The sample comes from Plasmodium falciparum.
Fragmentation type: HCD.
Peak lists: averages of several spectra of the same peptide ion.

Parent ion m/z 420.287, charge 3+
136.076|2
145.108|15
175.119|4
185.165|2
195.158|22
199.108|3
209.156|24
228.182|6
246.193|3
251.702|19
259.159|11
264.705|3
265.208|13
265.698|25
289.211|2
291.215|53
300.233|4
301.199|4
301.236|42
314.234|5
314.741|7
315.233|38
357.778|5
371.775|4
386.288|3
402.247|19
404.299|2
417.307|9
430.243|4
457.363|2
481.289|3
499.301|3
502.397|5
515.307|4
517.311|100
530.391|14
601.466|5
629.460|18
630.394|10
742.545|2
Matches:
#1 [iTRAQ4plex]-K[iTRAQ4plex]IVIPEK[iTRAQ4plex], 95%
Modified residues: an iTRAQ 4-plex tag on the N-terminus, an iTRAQ 4-plex tag on K1 and an iTRAQ 4-plex tag on K7; Elemental formula: C51[13C]9H107N12[15N]3O13; Calculated mass: 1257.8386 Da; Explained intensity: 69%; Cleavages seen: 5 of 6; Residues the ladder does not order: P5-E6
Explained peaks: 145.108 = tag ion, 209.156 = b1^2, 259.159 = y3^2, 265.698 = b2^2, 291.215 = y1, 315.233 = b3^2, 371.775 = b4^2, 402.247 = y2-H2O, 417.307 = b1, 499.301 = y3-H2O, 502.397 = a2, 517.311 = y3, 530.391 = b2, 601.466 = a3, 629.460 = b3, 630.394 = y4, 742.545 = b4